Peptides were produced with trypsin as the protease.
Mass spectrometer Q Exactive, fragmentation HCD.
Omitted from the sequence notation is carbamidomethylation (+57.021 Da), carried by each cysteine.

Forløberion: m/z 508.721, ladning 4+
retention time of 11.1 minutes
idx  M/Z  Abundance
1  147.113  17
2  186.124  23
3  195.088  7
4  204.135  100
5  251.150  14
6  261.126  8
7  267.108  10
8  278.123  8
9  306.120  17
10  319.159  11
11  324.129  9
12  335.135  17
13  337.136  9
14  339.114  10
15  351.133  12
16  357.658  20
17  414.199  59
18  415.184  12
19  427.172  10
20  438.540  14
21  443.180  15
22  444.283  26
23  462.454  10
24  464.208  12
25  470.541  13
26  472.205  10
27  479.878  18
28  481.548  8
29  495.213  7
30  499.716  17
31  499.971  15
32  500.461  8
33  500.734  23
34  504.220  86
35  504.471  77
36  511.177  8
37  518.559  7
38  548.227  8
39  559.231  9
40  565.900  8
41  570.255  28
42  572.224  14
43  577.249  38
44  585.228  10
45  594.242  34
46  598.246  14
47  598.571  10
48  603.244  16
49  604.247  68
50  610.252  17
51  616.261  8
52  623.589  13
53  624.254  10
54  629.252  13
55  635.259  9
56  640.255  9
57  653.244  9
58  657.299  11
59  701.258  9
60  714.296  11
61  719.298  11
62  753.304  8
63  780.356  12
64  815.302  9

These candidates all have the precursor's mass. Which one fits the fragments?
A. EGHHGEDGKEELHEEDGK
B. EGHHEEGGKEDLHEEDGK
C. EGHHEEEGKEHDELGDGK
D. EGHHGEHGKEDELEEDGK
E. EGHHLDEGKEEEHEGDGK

B, which is EGHHEEGGKEDLHEEDGK.

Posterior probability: 0.99
Ions assigned: 204.14 y2, 504.22 parent-18(4+), 504.47 parent-17(4+), 414.20 y7(2+), 577.25 y5, 594.24 b11-18(2+), 570.26 y15(3+), 186.12 y2-18, 357.66 y6(2+), 306.12 b3-18, 147.11 y1, 610.25 b16(3+), 603.24 b11(2+), 443.18 b4-18, 251.15 int. LH, 572.22 b5-18, 438.54 y12(3+), 629.25 b17(3+), 351.13 b6-18(2+), 714.30 y6, 319.16 y3, 657.30 y12(2+), 719.30 b13-18(2+), 267.11 int. HE, 472.21 b9-18(2+), 815.30 b8-18, 701.26 b6-18, 559.23 y5-18, 324.13 b3, 511.18 int. HEED, 481.55 y13(3+), 195.09 int. GH